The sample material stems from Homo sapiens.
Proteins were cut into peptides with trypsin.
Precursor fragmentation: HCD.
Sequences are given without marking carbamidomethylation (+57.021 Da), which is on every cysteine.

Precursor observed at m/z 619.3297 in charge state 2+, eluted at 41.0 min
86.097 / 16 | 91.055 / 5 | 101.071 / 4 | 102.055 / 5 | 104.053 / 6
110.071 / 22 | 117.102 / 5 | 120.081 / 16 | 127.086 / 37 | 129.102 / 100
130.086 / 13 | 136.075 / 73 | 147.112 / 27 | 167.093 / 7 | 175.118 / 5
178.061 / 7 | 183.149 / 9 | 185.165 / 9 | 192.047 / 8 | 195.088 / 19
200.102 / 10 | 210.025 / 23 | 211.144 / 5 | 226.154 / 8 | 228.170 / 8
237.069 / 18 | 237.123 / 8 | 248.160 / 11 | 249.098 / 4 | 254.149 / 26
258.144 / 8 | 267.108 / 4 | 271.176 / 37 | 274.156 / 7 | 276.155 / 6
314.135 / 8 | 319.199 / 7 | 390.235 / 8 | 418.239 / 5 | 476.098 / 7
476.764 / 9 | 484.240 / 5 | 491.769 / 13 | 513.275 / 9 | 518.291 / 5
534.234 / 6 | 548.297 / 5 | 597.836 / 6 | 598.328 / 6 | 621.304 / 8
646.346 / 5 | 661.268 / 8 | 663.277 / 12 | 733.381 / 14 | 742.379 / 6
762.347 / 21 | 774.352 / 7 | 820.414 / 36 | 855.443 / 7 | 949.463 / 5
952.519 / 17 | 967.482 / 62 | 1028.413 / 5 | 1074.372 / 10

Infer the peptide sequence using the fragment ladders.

The precursor has m/z 619.3297 and charge 2+, which gives a neutral mass of 1236.645 Da.

y ions in order from the C-terminus, measured from water plus a proton (19.018):
y1 147.112: +128.094 = K
y2 248.160: +101.048 = T
y3 319.199: +71.039 = A
y4 390.235: +71.036 = A
y5 518.291: +128.056 = Q
y6 646.346: +128.055 = Q
y7 733.381: +87.035 = S
y8 820.414: +87.033 = S
y9 967.482: +147.068 = F
Final y -> MH+: 270.17 = a stretch of undetermined residues

b ladder as read from the N-terminus, with a proton (1.007) as the base:
b? 271.176: +270.169 = a stretch of undetermined residues
b? 418.239: +147.063 = F

From these steps alone: <270.169>FSSQQAATK.

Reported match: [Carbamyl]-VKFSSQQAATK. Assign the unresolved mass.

270.169 = [Carbamyl]-VK (calculated 270.169)
The whole peptide comes to 1236.646 Da, against 1236.645 measured.

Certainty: 99%
Identified fragments:
129.10	y1-18
967.48	y9
271.18	b2
820.41	y8
147.11	y1
254.15	b2-17
120.08	Imm-F
733.38	y7
130.09	y1-17
248.16	y2
390.24	y4
319.20	y3
518.29	y5
646.35	y6
548.30	y10^2
484.24	y9^2
418.24	b3
949.46	y9-18
101.07	Imm-Q
Likely also present: GHHEAEIKPLAQSHATK/3 at m/z 618.66, with b2 195.09, b6 661.27, y7 742.38, b7 774.35, y9 952.52